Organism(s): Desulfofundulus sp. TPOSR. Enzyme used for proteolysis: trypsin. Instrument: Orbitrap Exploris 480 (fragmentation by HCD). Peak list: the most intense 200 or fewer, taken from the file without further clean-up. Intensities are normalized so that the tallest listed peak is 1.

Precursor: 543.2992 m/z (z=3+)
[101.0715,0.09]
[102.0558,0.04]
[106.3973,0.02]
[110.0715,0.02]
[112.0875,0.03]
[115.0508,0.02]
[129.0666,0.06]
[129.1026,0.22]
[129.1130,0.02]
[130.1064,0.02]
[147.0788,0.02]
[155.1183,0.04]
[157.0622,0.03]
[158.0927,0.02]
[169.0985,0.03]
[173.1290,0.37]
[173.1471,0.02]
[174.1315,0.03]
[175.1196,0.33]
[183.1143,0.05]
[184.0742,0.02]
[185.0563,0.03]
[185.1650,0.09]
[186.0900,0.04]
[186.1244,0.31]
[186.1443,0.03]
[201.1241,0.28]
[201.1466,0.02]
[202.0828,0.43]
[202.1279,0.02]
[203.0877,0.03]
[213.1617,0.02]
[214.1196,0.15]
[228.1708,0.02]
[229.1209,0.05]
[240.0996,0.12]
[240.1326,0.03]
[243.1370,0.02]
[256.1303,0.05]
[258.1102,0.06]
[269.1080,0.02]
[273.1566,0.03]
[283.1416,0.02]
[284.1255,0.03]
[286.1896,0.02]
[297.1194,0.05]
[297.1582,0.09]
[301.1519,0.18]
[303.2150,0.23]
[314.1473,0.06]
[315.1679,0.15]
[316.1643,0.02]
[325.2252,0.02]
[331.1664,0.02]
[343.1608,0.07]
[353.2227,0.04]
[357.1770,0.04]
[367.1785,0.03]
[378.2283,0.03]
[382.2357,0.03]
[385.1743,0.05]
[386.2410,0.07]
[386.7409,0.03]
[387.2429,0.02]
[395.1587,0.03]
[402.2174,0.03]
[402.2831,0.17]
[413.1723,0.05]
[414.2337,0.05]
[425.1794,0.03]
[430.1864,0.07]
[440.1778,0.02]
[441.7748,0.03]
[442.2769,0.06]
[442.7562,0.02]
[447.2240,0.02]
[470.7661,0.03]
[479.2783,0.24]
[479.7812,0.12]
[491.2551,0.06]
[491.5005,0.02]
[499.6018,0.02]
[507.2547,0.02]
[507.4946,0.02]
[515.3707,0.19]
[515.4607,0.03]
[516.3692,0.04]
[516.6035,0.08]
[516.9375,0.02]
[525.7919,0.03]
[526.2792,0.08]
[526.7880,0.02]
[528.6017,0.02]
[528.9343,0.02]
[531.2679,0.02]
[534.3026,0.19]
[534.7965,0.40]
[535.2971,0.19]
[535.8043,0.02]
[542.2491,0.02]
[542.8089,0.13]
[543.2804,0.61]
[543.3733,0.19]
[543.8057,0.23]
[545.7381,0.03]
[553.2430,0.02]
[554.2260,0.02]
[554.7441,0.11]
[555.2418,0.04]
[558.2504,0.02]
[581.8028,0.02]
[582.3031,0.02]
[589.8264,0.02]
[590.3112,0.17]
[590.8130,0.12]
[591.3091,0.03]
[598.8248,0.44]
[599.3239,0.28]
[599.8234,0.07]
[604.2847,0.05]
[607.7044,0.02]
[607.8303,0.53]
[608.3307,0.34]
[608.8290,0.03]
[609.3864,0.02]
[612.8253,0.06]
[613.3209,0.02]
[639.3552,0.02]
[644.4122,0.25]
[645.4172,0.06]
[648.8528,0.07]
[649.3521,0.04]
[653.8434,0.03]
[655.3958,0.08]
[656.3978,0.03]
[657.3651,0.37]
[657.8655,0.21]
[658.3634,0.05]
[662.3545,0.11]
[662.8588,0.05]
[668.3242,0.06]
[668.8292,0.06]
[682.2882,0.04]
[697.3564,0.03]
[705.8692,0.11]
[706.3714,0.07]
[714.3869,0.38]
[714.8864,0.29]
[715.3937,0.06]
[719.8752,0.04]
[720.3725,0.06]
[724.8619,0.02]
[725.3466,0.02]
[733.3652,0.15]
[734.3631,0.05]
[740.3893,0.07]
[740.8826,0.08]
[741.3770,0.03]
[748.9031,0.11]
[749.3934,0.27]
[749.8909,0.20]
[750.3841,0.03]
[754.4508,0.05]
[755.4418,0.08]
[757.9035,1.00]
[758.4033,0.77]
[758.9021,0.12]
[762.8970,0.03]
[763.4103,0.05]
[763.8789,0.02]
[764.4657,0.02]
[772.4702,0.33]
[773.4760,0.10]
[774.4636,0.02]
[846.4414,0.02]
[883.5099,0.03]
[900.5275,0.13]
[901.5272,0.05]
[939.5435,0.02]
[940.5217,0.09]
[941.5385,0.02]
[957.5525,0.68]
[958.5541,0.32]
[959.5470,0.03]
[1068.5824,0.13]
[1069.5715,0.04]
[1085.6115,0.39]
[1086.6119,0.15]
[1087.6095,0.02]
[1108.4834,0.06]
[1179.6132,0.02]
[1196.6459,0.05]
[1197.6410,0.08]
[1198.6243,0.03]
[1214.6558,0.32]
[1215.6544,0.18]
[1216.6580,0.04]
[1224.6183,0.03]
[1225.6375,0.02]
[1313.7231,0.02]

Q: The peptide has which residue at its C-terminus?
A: R (arginine).

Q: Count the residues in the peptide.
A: Number of residues: 14.

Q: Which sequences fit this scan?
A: ISNVEQGQQELVKR, probability 0.99

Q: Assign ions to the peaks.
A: 101.0715 [imm Q]; 102.0558 [imm E]; 112.0875 [imm R-17]; 129.1130 [imm R]; 158.0927 [y1-17]; 173.1290 [a2]; 174.1315 [a2 13C]; 175.1196 [y1]; 183.1143 [b2-18]; 184.0742 [int. SN-18]; 185.1650 [int. LV-28]; 186.0900 [int. QG]; 186.1244 [int. NV-28]; 201.1241 [b2]; 202.0828 [int. SN]; 202.1279 [b2 13C]; 203.0877 [int. SN 13C]; 213.1617 [int. LV]; 214.1196 [int. NV]; 228.1708 [int. VK]; 229.1209 [int. VE]; 240.0996 [int. EQ-18]; 243.1370 [int. EL]; 258.1102 [int. EQ]; 283.1416 [int. SNV-18]; 286.1896 [y2-17]; 297.1582 [b3-18]; 301.1519 [int. SNV]; 303.2150 [y2]; 314.1473 [int. QGQ]; 315.1679 [b3]; 343.1608 [int. NVE]; 357.1770 [int. VEQ]; 378.2283 [y6-17^2]; 386.2410 [a4]; 387.2429 [a4 13C]; 402.2831 [y3]; 414.2337 [b4]; 470.7661 [y8-17^2]; 479.2783 [y8^2]; 479.7812 [y8^2 13C]; 515.3707 [y4]; 516.3692 [y4 13C]; 534.3026 [y9-18^2]; 534.7965 [y9-17^2]; 535.2971 [y9-17^2 13C]; 598.8248 [y10-18^2]; 599.3239 [y10-18^2 13C]; 599.8234 [y10-18^2 13C2]; 607.8303 [y10^2]; 608.3307 [y10^2 13C]; 608.8290 [y10^2 13C2]; 644.4122 [y5]; 645.4172 [y5 13C]; 648.8528 [y11-17^2]; 649.3521 [y11-17^2 13C]; 657.3651 [y11^2]; 657.8655 [y11^2 13C]; 658.3634 [y11^2 13C2]; 705.8692 [y12-17^2]; 706.3714 [y12-17^2 13C]; 714.3869 [y12^2]; 714.8864 [y12^2 13C]; 715.3937 [y12^2 13C2]; 748.9031 [y13-18^2]; 749.3934 [y13-17^2]; 749.8909 [y13-17^2 13C]; 755.4418 [y6-17]; 757.9035 [y13^2]; 758.4033 [y13^2 13C]; 758.9021 [y13^2 13C2]; 772.4702 [y6]; 773.4760 [y6 13C]; 883.5099 [y7-17]; 900.5275 [y7]; 901.5272 [y7 13C]; 939.5435 [y8-18]; 940.5217 [y8-17]; 957.5525 [y8]; 958.5541 [y8 13C]; 1068.5824 [y9-17]; 1085.6115 [y9]; 1086.6119 [y9 13C]; 1087.6095 [y9 13C2]; 1196.6459 [y10-18]; 1214.6558 [y10]; 1215.6544 [y10 13C]; 1216.6580 [y10 13C2]; 1313.7231 [y11]

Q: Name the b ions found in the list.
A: b2, b3 and b4.